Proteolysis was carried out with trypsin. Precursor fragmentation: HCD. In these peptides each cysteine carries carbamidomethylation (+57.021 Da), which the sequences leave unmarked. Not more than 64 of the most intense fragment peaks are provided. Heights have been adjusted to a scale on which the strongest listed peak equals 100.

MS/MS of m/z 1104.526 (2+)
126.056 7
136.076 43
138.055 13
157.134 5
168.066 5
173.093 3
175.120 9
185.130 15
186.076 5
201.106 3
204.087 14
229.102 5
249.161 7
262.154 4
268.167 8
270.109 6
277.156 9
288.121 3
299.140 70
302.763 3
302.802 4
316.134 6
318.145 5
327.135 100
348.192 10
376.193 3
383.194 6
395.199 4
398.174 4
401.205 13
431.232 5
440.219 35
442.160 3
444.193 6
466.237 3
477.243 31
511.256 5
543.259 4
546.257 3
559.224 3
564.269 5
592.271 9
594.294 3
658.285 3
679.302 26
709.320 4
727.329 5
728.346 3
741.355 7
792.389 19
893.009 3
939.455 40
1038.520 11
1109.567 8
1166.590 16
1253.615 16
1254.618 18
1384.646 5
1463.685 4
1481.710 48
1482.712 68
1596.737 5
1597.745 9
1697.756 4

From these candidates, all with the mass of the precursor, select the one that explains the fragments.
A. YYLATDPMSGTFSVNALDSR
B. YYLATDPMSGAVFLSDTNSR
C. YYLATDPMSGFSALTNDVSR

(B)
How many b and y ions match? 14 for A, 20 for B and 14 for C.

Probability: 99%
Matched peaks: 175.120 [y1] | 262.154 [y2] | 376.193 [y3] | 477.243 [y4] | 592.271 [y5] | 679.302 [y6] | 792.389 [y7] | 939.455 [y8] | 1038.520 [y9] | 1109.567 [y10] | 1166.590 [y11] | 1253.615 [y12] | 1384.646 [y13] | 1481.710 [y14] | 741.355 [y14++] | 1596.737 [y15] | 327.135 [b2] | 440.219 [b3] | 511.256 [b4] | 727.329 [b6] | 1463.685 [y14-H2O] | 594.294 [b5-H2O] | 709.320 [b6-H2O] | 299.140 [a2] | 157.134 [internal-LA-CO] | 173.093 [internal-AT] | 185.130 [internal-LA] | 201.106 [internal-PM-CO] | 229.102 [internal-PM] | 249.161 [internal-YL-CO] | 270.109 [internal-ATD-H2O] | 277.156 [internal-YL] | 288.121 [internal-ATD] | 316.134 [internal-PMS] | 348.192 [internal-YLA] | 401.205 [internal-LATD] | 444.193 [internal-PMSGA] | 543.259 [internal-PMSGAV] | 136.076 [immonium Y] | 1254.618 [y12 isotope] | 1482.712 [y14 isotope] | 1597.745 [y15 isotope]